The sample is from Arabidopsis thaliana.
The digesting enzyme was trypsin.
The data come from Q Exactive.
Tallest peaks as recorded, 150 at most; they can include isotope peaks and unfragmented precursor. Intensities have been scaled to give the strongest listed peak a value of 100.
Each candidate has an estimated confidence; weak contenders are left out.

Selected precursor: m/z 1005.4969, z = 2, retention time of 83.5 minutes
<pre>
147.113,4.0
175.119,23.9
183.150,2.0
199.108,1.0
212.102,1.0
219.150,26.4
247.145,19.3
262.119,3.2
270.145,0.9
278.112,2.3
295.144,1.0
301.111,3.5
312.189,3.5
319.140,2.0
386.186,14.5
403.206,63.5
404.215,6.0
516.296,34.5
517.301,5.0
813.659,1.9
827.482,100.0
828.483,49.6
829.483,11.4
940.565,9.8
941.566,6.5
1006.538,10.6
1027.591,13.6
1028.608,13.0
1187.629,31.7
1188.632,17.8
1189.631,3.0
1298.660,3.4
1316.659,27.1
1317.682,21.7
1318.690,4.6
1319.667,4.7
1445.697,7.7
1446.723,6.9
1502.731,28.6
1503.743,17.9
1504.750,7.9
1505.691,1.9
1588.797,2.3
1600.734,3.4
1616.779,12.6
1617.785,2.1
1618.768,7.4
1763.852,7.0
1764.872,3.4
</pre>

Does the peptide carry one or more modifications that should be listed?
Yep: carbamidomethylation on C8.

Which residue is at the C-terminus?
Arginine, i.e. R.

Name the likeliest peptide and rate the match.
- VFFNGEEC[+57.0215]SLPTILPMR | 0.99

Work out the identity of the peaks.
| m/z | ion |
|---|---|
| 175.119 | y1 |
| 199.108 | internal-PT |
| 219.150 | a2 |
| 247.145 | b2 |
| 262.119 | internal-FN |
| 295.144 | internal-FF |
| 312.189 | internal-LPT |
| 319.140 | internal-FNG |
| 386.186 | y3-NH3 |
| 403.206 | y3 |
| 516.296 | y4 |
| 517.301 | y4 isotope |
| 827.482 | y7 |
| 828.483 | y7 isotope |
| 829.483 | y7 2nd isotope |
| 940.565 | y8 |
| 941.566 | y8 isotope |
| 1027.591 | y9 |
| 1187.629 | y10 |
| 1188.632 | y10 isotope |
| 1189.631 | y10 2nd isotope |
| 1298.660 | y11-H2O |
| 1316.659 | y11 |
| 1445.697 | y12 |
| 1502.731 | y13 |
| 1503.743 | y13 isotope |
| 1504.750 | y13 2nd isotope |
| 1616.779 | y14 |
| 1617.785 | y14 isotope |
| 1763.852 | y15 |

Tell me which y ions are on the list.
y1, y3, y4, y7, y8, y9, y10, y11, y12, y13, y14 and y15.

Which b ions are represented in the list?
b2.

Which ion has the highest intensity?
Peak m/z 827.482 -> y7: the last 7 residues (PTILPMR), charge 1+.